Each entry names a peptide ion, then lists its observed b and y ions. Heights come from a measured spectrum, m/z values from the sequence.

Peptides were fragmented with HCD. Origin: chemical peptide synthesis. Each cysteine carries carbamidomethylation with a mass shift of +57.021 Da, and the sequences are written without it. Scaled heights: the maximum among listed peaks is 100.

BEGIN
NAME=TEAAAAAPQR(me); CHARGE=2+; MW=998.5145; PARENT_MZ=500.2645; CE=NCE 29
189.135;6.0 [y1]  231.098;92.0 [b2]  302.135;61.0 [b3]  314.182;3.0 [y6++]  349.701;1.0 [y7++]
373.172;19.0 [b4]  385.219;1.0 [y8++]  414.246;44.0 [y3]  444.209;8.0 [b5]  485.283;48.0 [y4]
515.246;4.0 [b6]  556.320;81.0 [y5]  586.283;1.0 [b7]  627.357;89.0 [y6]  698.394;65.0 [y7]
769.432;100.0 [y8]
END

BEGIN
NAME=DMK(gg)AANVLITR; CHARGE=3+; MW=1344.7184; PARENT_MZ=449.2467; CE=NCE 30
175.119;17.0 [y1]  195.129;2.0 [y3++]  247.075;4.0 [b2]  251.671;3.0 [y4++]  276.167;24.0 [y2]
316.147;1.0 [b5++]  373.169;2.0 [b6++]  389.251;100.0 [y3]  489.213;7.0 [b3]  502.335;97.0 [y4]
550.333;4.0 [y9++]  560.250;5.0 [b4]  601.403;14.0 [y5]  631.287;7.0 [b5]  715.446;7.0 [y6]
745.330;13.0 [b6]  786.483;5.0 [y7]  844.398;10.0 [b7]  857.520;3.0 [y8]
END

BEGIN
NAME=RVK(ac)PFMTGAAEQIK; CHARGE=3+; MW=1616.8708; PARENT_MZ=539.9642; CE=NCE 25
147.113;14.0 [y1]  213.645;7.0 [b3++]  260.197;4.0 [y2]  262.171;7.0 [b4++]  294.671;2.0 [y5++]
330.190;3.0 [y6++]  335.705;36.0 [b5++]  358.701;5.0 [y7++]  388.255;2.0 [y3]  401.226;9.0 [b6++]
409.224;30.0 [y8++]  426.282;40.0 [b3]  451.749;31.0 [b7++]  474.745;4.0 [y9++]  480.260;9.0 [b8++]
515.779;13.0 [b9++]  517.298;16.0 [y4]  588.335;41.0 [y5]  596.805;5.0 [y11++]  659.372;30.0 [y6]
670.404;100.0 [b5]  716.394;94.0 [y7]  731.392;1.0 [y13++]  736.390;4.0 [b13++]  801.444;53.0 [b6]
817.441;81.0 [y8]  902.492;9.0 [b7]  948.482;14.0 [y9]  959.513;6.0 [b8]
END

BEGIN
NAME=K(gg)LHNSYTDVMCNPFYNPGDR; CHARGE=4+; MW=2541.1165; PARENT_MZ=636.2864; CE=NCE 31
175.119;13.0 [y1]  222.614;6.0 [y4++]  347.167;4.0 [y3]  347.685;3.0 [b5++]  356.229;3.0 [b2]
429.217;7.0 [b6++]  444.220;47.0 [y4]  479.741;7.0 [b7++]  483.227;33.0 [y8++]  493.288;4.0 [b3]
537.254;41.0 [b8++]  540.249;4.0 [y9++]  558.263;49.0 [y5]  586.788;61.0 [b9++]  607.331;5.0 [b4]
652.309;20.0 [b10++]  694.363;7.0 [b5]  721.326;100.0 [y6]  732.324;14.0 [b11++]  789.345;19.0 [b12++]
857.426;10.0 [b6]  868.395;26.0 [y7]  958.474;4.0 [b7]  965.448;55.0 [y8]  1073.501;18.0 [b8]
1079.490;8.0 [y9]  1172.569;16.0 [b9]  1239.521;4.0 [y10]  1303.610;7.0 [b10]
END

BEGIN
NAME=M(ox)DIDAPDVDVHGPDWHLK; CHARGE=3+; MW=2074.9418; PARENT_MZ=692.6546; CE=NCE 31
147.113;17.7 [y1]  260.197;25.0 [y2]  263.070;100.0 [b2]  376.154;57.3 [b3]  397.256;13.5 [y3]
491.181;15.6 [b4]  495.251;20.8 [y8++]  544.785;11.5 [y9++]  562.218;3.1 [b5]  583.335;34.4 [y4]
602.299;10.4 [y10++]  651.833;27.1 [y11++]  709.347;3.1 [y12++]  757.873;88.5 [y13++]  793.392;38.5 [y14++]
795.415;21.9 [y6]  850.905;55.2 [y15++]  852.436;68.8 [y7]  907.447;13.5 [y16++]  964.961;5.2 [y17++]
989.495;41.7 [y8]  1088.564;13.5 [y9]  1203.591;14.6 [y10]
END

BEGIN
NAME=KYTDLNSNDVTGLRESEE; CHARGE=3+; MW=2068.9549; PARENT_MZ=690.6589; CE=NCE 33
148.060;30.0 [y1]  277.103;1.0 [y2]  292.166;9.0 [b2]  393.213;8.0 [b3]  411.703;4.0 [b7++]
460.720;5.0 [y8++]  508.240;16.0 [b4]  526.238;14.0 [b9++]  575.772;2.0 [b10++]  621.324;20.0 [b5]
626.296;7.0 [b11++]  649.279;12.0 [y5]  711.349;2.0 [b13++]  735.367;11.0 [b6]  762.363;11.0 [y6]
789.400;4.0 [b14++]  819.384;54.0 [y7]  822.399;6.0 [b7]  853.921;2.0 [b15++]  897.437;4.0 [b16++]
920.432;100.0 [y8]  936.442;5.0 [b8]  961.958;5.0 [b17++]  1019.500;9.0 [y9]  1051.469;42.0 [b9]
1134.527;7.0 [y10]  1150.537;4.0 [b10]
END

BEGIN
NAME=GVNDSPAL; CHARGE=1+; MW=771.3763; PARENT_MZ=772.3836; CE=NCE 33
157.097;9.0 [b2]  203.139;10.0 [y2]  271.140;9.0 [b3]  300.192;100.0 [y3]  386.167;7.0 [b4]
387.224;14.0 [y4]  473.199;10.0 [b5]  570.252;3.0 [b6]  641.289;3.0 [b7]
END

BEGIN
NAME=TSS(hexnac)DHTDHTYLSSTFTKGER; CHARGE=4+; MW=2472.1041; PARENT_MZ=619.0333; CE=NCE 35
175.119;32.0 [y1]  189.087;22.0 [b2]  295.666;6.0 [y5++]  361.183;38.0 [y3]  369.201;5.0 [y6++]
419.725;3.0 [y7++]  463.241;5.0 [y8++]  474.183;4.0 [b7++]  479.198;6.0 [b3]  489.278;28.0 [y4]
506.757;26.0 [y9++]  563.299;11.0 [y10++]  590.326;54.0 [y5]  627.303;5.0 [y16+++]  644.830;11.0 [y11++]
695.354;13.0 [y12++]  737.394;44.0 [y6]  763.884;6.0 [y13++]  838.442;26.0 [y7]  871.921;6.0 [y15++]
925.474;43.0 [y8]  940.450;6.0 [y16++]  997.964;5.0 [y17++]  1012.506;100.0 [y9]  1125.590;47.0 [y10]
1288.653;17.0 [y11]
END

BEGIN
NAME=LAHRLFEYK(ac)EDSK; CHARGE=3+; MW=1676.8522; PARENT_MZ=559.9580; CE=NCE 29
147.113;18.0 [y1]  185.128;12.0 [b2]  234.145;41.0 [y2]  296.190;6.0 [b5++]  322.187;7.0 [b3]
324.664;2.0 [y5++]  349.172;8.0 [y3]  369.724;8.0 [b6++]  434.245;21.0 [b7++]  478.214;10.0 [y4]
478.288;4.0 [b4]  515.777;4.0 [b8++]  600.830;14.0 [b9++]  648.320;13.0 [y5]  678.843;24.0 [y10++]
722.865;24.0 [b11++]  747.373;100.0 [y11++]  782.891;68.0 [y12++]  811.383;16.0 [y6]  867.484;13.0 [b7]
940.426;12.0 [y7]  1030.547;3.0 [b8]  1087.494;3.0 [y8]  1200.578;2.0 [y9]
END

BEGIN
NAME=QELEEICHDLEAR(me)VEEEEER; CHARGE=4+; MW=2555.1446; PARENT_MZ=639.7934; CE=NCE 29
258.108;6.0 [b2]  304.162;21.0 [y2]  371.193;4.0 [b3]  552.260;25.0 [y13+++]  580.781;27.0 [y9++]
605.604;41.0 [y14+++]  643.299;51.0 [y15+++]  645.302;15.0 [y10++]  686.313;73.0 [y16+++]  701.844;27.0 [y11++]
729.327;100.0 [y17+++]  759.358;33.0 [y12++]  767.022;98.0 [y18+++]  810.036;13.0 [y19+++]  827.887;39.0 [y13++]
907.902;26.0 [y14++]
END

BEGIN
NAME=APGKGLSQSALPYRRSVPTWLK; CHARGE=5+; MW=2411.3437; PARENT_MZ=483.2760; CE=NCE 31
147.113;100.0 [y1]  169.097;22.2 [b2]  226.119;5.6 [b3]  260.197;25.0 [y2]  411.235;2.8 [b5]
413.725;5.6 [b9++]  446.276;2.8 [y3]  468.270;8.3 [y11+++]  505.965;11.1 [y12+++]  524.319;5.6 [b6]
528.299;5.6 [b15+++]  529.644;22.2 [y13+++]  547.324;2.8 [y4]  554.311;11.1 [b12++]  558.654;94.4 [y14+++]
601.341;33.3 [y15+++]  611.351;8.3 [b7]  630.351;30.6 [y16+++]  644.377;5.6 [y5]  653.375;5.6 [y10++]
668.046;11.1 [y17+++]  687.053;58.3 [y18+++]  701.901;8.3 [y11++]  729.751;8.3 [y19+++]  748.759;22.2 [y20+++]
793.962;5.6 [y13++]  837.478;13.9 [y14++]  901.507;5.6 [y15++]  945.023;11.1 [y16++]  1030.076;5.6 [y18++]
END

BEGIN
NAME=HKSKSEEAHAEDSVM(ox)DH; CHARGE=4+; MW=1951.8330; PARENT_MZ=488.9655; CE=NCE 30
156.077;64.2 [y1]  241.148;50.6 [b4++]  266.161;14.8 [b2]  271.104;22.2 [y2]  284.664;12.3 [b5++]
345.505;79.0 [b9+++]  369.184;21.0 [b10+++]  412.199;72.9 [b11+++]  418.139;37.0 [y3]  449.225;24.7 [b8++]
450.541;88.9 [b12+++]  479.552;25.9 [b13+++]  517.754;100.0 [b9++]  528.706;13.6 [y9++]  563.234;17.3 [y15+++]
599.928;22.2 [b16+++]  604.240;28.4 [y5]  605.932;17.3 [y16+++]  628.746;27.1 [y11++]  675.308;22.2 [b12++]
718.824;42.0 [b13++]  719.266;42.0 [y6]  736.783;14.8 [y13++]  768.358;23.5 [b14++]  848.309;17.3 [y7]
END

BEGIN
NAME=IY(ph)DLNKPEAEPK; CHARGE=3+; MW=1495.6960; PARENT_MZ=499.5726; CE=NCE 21
147.113;4.0 [y1]  244.166;88.0 [y2]  335.674;43.0 [y6++]  357.121;18.0 [b2]  399.721;5.0 [y7++]
414.189;6.0 [b6++]  444.245;4.0 [y4]  456.743;6.0 [y8++]  462.715;1.0 [b7++]  472.148;19.0 [b3]
513.285;14.0 [y9++]  527.236;4.0 [b8++]  562.755;8.0 [b9++]  570.798;34.0 [y10++]  573.288;4.0 [y5]
585.232;14.0 [b4]  627.276;100.0 [b10++]  670.341;49.0 [y6]  675.802;5.0 [b11++]  692.313;64.0 [y11++]
699.275;15.0 [b5]  827.370;6.0 [b6]
END